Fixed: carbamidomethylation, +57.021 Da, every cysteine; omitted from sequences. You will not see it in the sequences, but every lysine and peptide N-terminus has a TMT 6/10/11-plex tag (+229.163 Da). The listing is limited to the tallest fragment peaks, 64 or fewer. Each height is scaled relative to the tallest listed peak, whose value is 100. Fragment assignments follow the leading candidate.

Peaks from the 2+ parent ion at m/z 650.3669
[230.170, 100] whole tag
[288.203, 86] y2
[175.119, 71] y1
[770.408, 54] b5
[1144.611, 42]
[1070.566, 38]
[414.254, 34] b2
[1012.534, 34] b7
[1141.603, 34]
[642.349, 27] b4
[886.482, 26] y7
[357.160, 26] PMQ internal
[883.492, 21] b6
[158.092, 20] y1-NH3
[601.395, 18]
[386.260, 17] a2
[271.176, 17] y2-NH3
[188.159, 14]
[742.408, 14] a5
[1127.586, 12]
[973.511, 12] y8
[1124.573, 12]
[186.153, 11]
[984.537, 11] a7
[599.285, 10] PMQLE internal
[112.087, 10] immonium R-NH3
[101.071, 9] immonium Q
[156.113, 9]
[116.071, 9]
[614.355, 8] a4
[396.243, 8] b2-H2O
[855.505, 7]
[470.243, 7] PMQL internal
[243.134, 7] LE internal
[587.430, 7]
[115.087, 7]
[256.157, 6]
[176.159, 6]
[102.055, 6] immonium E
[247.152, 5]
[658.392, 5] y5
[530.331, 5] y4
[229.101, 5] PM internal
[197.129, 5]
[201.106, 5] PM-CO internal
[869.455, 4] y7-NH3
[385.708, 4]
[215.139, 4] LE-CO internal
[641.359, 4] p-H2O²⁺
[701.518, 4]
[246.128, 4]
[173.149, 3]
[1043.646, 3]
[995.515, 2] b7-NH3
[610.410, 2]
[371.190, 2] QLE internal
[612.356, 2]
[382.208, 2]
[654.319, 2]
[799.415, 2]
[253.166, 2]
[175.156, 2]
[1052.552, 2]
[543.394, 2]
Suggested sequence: PSPMQLELR
Conf.: high
PTMs: only the fixed ones
Calculated monoisotopic mass: 1298.7219 Da
Error: -2.1 ppm
Share of listed intensity explained: 71%
Backbone bonds with an ion: 7 of 8
Protein: Pyridoxal kinase (PDXK, O00764)
Residues: 284-292
Order taken from the database: P3-M4

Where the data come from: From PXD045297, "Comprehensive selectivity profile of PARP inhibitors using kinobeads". Sample source (organism): Homo sapiens. Enzyme: trypsin.